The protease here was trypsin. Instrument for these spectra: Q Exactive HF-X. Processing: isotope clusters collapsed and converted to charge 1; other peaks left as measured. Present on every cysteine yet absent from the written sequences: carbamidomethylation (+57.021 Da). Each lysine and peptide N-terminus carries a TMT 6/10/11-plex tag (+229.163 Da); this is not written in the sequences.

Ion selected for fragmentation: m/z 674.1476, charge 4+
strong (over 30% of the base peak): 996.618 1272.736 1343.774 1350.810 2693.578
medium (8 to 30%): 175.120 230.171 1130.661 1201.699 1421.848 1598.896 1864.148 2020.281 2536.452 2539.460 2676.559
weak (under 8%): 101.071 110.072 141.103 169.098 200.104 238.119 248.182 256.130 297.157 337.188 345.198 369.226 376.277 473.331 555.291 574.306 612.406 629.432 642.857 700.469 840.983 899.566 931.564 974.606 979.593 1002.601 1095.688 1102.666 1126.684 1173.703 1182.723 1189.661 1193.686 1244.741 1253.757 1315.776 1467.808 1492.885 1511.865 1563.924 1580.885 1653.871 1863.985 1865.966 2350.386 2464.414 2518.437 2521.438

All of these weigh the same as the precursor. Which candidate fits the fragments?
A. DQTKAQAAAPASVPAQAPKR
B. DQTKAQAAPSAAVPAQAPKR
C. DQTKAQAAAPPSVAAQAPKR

(A)

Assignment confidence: 99%
Matched peaks:
101.07,imm. Q
141.10,int(AP-CO)
169.10,int(AP)
175.12,y1
200.10,int(AQ)
230.17,cleaved tag
238.12,int(PAS-H2O)
256.13,int(PAS)
297.16,int(PAQ)
345.20,b1
574.31,b3
612.41,y3-NH3
629.43,y3
700.47,y4
899.57,y6
931.56,b4
974.61,a5
979.59,y7-NH3
996.62,y7
1002.60,b5
1095.69,y8
1102.67,a6
1130.66,b6
1173.70,a7
1182.72,y9
1201.70,b7
1244.74,a8
1253.76,y10
1272.74,b8
1315.78,a9
1343.77,b9
1350.81,y11
1421.85,y12
1492.89,y13
1511.87,b11
1563.92,y14
1580.89,b12-H2O
1598.90,b12
2693.58,parent